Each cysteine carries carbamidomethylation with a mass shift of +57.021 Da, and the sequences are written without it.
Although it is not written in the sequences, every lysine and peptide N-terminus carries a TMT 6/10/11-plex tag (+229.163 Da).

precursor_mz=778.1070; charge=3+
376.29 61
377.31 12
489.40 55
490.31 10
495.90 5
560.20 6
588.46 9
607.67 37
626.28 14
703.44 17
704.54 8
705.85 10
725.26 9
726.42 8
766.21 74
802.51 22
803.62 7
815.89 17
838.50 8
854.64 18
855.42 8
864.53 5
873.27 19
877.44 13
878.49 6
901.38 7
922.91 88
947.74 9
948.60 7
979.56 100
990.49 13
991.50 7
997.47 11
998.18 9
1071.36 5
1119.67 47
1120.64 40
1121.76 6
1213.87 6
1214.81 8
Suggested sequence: CPFGSVLEPSQVVDVLK
Probability correct: 0.99
Could also be: none found
PTMs: only the fixed ones; Elemental formula: C100[13C]8H176N22[15N]2O30S; Monoisotopic mass: 2331.2914 Da; Mass error: +3.3 ppm; Bonds covered: 8 of 16; Neutral mass: 2331.299 Da
Assignments:
mz,ion
376.29,y1+ +K
489.40,y2+ +L
588.46,y3+ +V
703.44,y4+ +D
802.51,y5+ +V
1213.87,y9+
607.67,y9++
877.44,b6+
990.49,b7+ +L
495.90,b7++
1119.67,b8+ +E
560.20,b8++
766.21,b12++
815.89,b13++ +V
873.27,b14++ +D
922.91,b15++ +V
377.31,y1+ isotope
490.31,y2+ isotope
704.54,y4+ isotope
803.62,y5+ isotope
878.49,b6+ isotope
991.50,b7+ isotope
1120.64,b8+ isotope

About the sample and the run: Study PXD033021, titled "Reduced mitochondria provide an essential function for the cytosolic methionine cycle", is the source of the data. The origin of the sample is Paratrimastix pyriformis. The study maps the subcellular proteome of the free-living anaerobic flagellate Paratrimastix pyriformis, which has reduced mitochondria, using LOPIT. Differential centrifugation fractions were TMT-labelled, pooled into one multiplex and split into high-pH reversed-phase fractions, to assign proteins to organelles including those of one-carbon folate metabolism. Peptides were produced with trypsin as the protease. Which instrument and fragmentation? Orbitrap Fusion and CID. Fragment tolerance: 0.5 m/z.